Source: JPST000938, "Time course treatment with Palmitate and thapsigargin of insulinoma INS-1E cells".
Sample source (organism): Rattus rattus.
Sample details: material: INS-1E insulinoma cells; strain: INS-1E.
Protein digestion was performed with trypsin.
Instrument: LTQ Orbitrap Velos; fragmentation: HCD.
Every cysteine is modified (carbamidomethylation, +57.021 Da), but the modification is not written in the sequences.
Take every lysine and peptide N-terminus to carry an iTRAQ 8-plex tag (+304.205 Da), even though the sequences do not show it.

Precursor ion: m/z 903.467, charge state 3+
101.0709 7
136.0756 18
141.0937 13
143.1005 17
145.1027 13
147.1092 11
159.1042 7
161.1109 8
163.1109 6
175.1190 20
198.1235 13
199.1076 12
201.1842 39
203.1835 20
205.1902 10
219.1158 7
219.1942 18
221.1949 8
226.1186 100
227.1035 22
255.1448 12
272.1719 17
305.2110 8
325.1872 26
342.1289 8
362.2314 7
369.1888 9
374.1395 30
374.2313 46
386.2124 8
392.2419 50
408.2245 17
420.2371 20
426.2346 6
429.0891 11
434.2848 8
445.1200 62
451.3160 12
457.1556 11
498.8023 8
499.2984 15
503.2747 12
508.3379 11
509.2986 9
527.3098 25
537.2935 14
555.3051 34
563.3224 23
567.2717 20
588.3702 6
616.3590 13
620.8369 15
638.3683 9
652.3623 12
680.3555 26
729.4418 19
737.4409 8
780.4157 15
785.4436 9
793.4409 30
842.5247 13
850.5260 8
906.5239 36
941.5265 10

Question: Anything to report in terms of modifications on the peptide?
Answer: Modifications to report: none.

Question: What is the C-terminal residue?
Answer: Arginine, i.e. R.

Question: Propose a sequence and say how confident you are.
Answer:
#1 SYPQVTFPEDDEEIVRINPR (99%)

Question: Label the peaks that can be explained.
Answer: 101.0709 is Q immonium; 136.0756 is Y immonium; 175.1190 is y1; 255.1448 is y2-NH3; 272.1719 is y2; 305.2110 is tag ion; 325.1872 is internal PQV; 342.1289 is internal PED; 369.1888 is y3-NH3; 386.2124 is y3; 392.2419 is b1; 426.2346 is internal PQVT; 434.2848 is y7²⁺; 457.1556 is internal PEDD; 498.8023 is y8²⁺; 499.2984 is y4; 527.3098 is a2; 537.2935 is b2-H2O; 555.3051 is b2; 563.3224 is y9²⁺; 620.8369 is y10²⁺; 638.3683 is y5-NH3; 652.3623 is b3; 737.4409 is y6-NH3; 780.4157 is b4; 850.5260 is y7-NH3

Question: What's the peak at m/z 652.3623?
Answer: m/z: 652.3623 | Ion: b3 | Description: the first 3 residues (SYP), charge 1+

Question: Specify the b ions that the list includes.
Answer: b1, b2, b3 and b4.